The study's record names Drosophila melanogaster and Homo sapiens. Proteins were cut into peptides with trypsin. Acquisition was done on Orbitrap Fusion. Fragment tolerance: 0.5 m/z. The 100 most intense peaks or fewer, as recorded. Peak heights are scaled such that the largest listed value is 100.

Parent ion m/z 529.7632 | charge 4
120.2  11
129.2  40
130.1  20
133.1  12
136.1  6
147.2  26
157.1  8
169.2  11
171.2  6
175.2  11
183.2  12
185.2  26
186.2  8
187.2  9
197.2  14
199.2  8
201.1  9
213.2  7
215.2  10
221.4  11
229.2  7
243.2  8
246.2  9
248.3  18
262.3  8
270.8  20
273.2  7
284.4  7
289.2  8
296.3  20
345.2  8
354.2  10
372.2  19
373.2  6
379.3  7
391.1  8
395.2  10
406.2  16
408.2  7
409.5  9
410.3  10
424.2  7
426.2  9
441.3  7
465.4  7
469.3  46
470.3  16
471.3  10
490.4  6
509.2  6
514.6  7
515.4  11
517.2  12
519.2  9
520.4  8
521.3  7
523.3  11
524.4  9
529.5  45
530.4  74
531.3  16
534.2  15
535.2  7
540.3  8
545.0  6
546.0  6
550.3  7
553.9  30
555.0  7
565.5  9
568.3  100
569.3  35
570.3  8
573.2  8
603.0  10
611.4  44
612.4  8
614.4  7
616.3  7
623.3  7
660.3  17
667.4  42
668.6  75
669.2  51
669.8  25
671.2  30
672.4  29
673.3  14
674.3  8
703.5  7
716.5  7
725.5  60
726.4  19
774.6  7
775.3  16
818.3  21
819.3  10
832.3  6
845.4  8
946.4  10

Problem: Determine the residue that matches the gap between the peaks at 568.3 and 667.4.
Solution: The observed gap, 99.1, agrees with the residue mass of valine (V), 99.1.

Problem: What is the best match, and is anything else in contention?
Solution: SGKPVVVIDDC(+57.02)QFHQC(+57.02)VK
Confidence: 99%

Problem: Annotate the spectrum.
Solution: 120.2 imm. F, 147.2 y1, 229.2 y2-NH3, 246.2 y2, 273.2 b3, 406.2 y3, 469.3 b5, 470.3 b5+i, 517.2 y4-NH3 or y12³⁺, 534.2 y4, 535.2 y4+i, 540.3 a6, 550.3 b6-H2O, 553.9 y8²⁺, 568.3 b6, 569.3 b6+i, 611.4 y9²⁺, 667.4 b7, 668.6 y10²⁺, 671.2 y5, 725.5 y11²⁺, 775.3 y12²⁺, 818.3 y6, 819.3 y6+i, 946.4 y7

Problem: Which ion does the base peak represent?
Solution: The ion b6 gives the peak at m/z 568.3; it corresponds to the first 6 residues (SGKPVV), charge 1+.

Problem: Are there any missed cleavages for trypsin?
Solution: None.

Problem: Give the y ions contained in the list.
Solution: y1, y2, y3, y4, y5, y6, y7, y8, y9, y10, y11 and y12.

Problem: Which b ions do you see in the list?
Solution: b3, b5, b6 and b7.